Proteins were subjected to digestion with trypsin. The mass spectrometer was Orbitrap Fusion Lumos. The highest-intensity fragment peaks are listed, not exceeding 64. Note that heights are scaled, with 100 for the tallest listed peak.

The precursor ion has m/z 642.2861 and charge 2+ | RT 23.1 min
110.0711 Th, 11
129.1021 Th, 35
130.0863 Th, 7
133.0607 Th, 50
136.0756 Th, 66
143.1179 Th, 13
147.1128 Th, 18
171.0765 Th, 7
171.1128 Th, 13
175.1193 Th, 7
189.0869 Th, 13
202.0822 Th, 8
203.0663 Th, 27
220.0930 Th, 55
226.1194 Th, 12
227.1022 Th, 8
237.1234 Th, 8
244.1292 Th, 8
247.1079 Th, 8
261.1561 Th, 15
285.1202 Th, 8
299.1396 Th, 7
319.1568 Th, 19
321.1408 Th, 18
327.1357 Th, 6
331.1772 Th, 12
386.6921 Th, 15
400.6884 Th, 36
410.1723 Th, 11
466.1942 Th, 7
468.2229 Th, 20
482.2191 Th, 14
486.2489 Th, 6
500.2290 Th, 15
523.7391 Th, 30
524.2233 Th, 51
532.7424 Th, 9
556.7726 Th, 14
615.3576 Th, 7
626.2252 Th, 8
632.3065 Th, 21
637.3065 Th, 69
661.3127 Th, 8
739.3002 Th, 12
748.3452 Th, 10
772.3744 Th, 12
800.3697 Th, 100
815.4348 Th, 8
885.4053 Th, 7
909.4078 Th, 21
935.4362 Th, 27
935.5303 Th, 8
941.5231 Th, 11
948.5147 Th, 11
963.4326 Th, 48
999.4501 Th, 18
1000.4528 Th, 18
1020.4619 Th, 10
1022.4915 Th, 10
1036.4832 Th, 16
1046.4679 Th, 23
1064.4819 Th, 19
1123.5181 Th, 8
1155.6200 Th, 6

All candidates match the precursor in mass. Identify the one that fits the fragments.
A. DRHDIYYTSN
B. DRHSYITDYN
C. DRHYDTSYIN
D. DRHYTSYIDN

A - DRHDIYYTSN. Matched b and y ions per candidate: 12 for A, 3 for B, 1 for C and 2 for D.

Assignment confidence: confident
Annotated peaks:
110.0711,H immonium
133.0607,y_1
136.0756,Y immonium
171.0765,TS-H2O internal
189.0869,TS internal
202.0822,y_2-H2O
203.0663,y_2-NH3
220.0930,y_2
299.1396,YY-CO internal
319.1568,b_5 2+
321.1408,y_3
327.1357,YY internal
400.6884,b_6 2+
466.1942,y_4-H2O
482.2191,b_7 2+
523.7391,b_8-H2O 2+
524.2233,b_4
532.7424,b_8 2+
637.3065,b_5
772.3744,a_6
800.3697,b_6
935.4362,a_7
963.4326,b_7
1036.4832,a_8
1046.4679,b_8-H2O
1064.4819,b_8